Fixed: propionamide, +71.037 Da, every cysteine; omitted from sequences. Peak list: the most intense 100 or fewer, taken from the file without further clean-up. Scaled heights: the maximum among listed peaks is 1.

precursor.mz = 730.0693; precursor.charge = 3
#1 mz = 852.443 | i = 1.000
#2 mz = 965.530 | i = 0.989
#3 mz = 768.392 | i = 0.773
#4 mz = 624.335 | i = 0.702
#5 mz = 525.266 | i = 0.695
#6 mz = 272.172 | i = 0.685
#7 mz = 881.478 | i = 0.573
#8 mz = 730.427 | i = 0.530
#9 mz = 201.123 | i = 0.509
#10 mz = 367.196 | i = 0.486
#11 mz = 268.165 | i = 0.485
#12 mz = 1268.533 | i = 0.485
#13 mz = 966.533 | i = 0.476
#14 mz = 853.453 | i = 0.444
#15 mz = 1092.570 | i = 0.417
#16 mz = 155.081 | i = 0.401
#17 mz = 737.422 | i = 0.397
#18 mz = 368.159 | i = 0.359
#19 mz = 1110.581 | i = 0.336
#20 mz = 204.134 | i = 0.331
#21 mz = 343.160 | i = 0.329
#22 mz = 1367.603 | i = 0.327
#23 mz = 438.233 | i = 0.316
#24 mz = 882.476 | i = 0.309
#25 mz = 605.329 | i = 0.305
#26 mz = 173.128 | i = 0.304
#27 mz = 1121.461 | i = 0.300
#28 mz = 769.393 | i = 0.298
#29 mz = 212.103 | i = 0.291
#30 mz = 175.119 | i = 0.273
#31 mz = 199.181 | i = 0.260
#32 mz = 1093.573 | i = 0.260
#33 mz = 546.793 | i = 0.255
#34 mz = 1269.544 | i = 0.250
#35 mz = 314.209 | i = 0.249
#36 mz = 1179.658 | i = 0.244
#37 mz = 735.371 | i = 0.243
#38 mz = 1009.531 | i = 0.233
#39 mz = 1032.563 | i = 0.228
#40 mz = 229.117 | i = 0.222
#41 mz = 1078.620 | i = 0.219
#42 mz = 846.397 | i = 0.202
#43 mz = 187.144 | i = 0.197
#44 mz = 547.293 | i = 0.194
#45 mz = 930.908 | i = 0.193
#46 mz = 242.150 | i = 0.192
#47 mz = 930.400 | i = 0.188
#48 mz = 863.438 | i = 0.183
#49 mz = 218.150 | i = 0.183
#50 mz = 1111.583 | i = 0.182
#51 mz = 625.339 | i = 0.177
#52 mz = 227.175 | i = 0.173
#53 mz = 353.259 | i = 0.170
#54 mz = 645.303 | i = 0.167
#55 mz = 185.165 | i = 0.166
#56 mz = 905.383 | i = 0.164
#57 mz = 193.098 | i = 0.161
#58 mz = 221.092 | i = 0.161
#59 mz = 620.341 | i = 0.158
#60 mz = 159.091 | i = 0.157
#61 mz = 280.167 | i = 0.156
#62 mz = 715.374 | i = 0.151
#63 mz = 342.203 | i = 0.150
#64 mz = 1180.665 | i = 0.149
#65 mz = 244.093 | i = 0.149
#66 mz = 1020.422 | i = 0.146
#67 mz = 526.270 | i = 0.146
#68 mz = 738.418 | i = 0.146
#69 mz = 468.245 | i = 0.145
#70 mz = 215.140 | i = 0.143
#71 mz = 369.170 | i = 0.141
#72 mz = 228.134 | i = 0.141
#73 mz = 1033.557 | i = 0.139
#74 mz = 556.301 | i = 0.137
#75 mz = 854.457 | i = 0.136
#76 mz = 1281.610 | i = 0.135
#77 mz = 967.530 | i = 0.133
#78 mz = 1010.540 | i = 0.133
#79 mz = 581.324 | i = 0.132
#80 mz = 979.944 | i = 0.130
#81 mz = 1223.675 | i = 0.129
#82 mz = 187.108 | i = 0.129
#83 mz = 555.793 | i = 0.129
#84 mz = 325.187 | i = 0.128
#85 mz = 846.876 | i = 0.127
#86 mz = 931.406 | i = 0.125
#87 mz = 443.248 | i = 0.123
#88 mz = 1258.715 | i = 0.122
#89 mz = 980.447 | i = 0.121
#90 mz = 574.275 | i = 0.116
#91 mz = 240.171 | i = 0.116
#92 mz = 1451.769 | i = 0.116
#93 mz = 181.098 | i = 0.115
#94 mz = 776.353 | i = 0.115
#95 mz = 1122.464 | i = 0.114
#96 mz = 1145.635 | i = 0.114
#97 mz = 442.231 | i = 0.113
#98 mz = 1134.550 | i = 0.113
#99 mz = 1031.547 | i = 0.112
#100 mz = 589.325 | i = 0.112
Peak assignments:
y2 204.134
y3 367.196
y4 438.233
y5 525.266
y6 624.335
y7 737.422
y8 852.443
y9 965.530
y10 1078.620
y11 1179.658
b5 605.329
b6 768.392
b7 881.478
b8 1009.531
b9 1110.581
b9 2+ 555.793
b10 1223.675
b12 1451.769
y2-NH3 187.108
y11-H2O 2+ 581.324
b9-H2O 1092.570
b9-H2O 2+ 546.793
internal TL-CO 187.144
internal YG-CO 193.098
internal LL-CO 199.181
internal LD-CO 201.123
internal TL 215.140
internal YG 221.092
internal LL 227.175
internal LD 229.117
internal IQ 242.150
internal LLD 342.203
internal TLLD 443.248
y5 isotope 526.270
b9-H2O 2+ isotope 547.293
y6 isotope 625.339
b6 isotope 769.393
y8 isotope 853.453
y8 2nd isotope 854.457
b7 isotope 882.476
y9 isotope 966.533
y9 2nd isotope 967.530
b8 isotope 1010.540
b9-H2O isotope 1093.573
b9 isotope 1111.583
y11 isotope 1180.665
First choice: KLESFYIQTLLDIVSAYGK, probability 99%
Precursor mass error: +1.5 ppm | Intensity explained: 56% | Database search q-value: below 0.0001 | Species: Bos taurus | Order not shown by the fragments: K1-F5, G18-K19
Further peaks fit a co-eluting peptide: GPLLVQDVVFTDEMAHFDR (3+, m/z 730.36): b2 155.081, y1 175.119, b3 268.165, y4 574.275, y6 776.353, y8 1020.422, y9 1121.461, y10 1268.533, y11 1367.603

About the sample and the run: Organism(s): Bos taurus. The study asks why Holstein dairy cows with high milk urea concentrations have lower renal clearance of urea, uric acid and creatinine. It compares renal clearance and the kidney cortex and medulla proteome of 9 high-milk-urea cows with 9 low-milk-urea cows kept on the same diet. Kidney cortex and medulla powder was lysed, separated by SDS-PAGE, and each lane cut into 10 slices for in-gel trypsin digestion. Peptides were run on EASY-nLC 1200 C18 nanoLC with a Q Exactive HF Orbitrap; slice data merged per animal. The protein sample was treated with trypsin for digestion. Mass spectrometer: Q Exactive HF.